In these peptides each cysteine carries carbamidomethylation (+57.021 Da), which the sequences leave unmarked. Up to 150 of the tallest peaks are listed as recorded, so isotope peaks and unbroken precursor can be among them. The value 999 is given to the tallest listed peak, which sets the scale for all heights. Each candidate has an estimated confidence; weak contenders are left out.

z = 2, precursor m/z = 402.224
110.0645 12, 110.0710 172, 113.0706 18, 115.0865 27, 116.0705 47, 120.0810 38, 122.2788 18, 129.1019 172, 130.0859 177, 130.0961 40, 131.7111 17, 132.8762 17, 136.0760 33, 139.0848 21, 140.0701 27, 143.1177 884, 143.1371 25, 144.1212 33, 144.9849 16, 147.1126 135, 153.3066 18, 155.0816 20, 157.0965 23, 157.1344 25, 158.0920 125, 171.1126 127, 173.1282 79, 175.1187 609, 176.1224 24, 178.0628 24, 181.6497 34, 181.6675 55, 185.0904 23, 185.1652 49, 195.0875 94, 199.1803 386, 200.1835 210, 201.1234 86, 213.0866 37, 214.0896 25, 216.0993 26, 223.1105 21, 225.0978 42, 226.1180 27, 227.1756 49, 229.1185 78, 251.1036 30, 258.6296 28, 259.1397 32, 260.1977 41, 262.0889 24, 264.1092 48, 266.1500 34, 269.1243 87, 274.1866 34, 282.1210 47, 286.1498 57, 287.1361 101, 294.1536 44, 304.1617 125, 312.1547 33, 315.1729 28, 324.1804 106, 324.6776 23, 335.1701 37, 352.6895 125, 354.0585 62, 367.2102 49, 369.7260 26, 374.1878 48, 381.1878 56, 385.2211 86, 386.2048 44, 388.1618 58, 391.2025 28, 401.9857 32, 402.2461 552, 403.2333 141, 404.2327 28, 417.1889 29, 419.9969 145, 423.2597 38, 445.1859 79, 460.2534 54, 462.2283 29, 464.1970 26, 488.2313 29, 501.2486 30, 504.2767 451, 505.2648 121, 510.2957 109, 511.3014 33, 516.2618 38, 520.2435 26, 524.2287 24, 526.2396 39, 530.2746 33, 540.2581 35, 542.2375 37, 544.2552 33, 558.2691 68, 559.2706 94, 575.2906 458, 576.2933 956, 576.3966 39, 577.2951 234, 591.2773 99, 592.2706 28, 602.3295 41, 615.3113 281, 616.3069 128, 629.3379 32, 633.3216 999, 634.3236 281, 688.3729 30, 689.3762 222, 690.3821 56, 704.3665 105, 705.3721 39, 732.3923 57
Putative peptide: VGHSYIK
Probability: 90%
Formula: C37H58N10O10
Calculated mass: 802.4337 Da
Cleavages seen: 6 of 6
Source protein: Probable phosphomannomutase PmmA (PMM) (Phosphomannose mutase) (pmmA, O86374)
Residues: 310-316
Taxon: Mycobacterium tuberculosis
Precursor neutral mass: 802.433 Da
Fragment ions:
* 110.07 = imm. H
* 129.10 = a2
* 130.09 = y1-NH3
* 136.08 = imm. Y
* 139.08 = b2-H2O
* 147.11 = y1
* 157.10 = b2
* 260.20 = y2
* 294.15 = b3
* 315.17 = y5-H2O 2+
* 324.18 = y5 2+
* 352.69 = y6 2+
* 381.19 = b4
* 423.26 = y3
* 510.30 = y4
* 511.30 = y4 isotope
* 526.24 = b5-H2O
* 544.26 = b5
* 629.34 = y5-H2O
* 704.37 = y6
* 705.37 = y6 isotope

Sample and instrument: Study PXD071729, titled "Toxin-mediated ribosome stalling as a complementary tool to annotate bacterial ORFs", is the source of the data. Derived from Mycobacterium tuberculosis H37Rv. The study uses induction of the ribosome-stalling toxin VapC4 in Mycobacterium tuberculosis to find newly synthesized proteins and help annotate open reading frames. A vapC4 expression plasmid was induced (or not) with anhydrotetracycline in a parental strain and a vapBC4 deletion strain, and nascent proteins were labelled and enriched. Peptides were produced with trypsin as the protease. Analysis was carried out on Orbitrap Eclipse.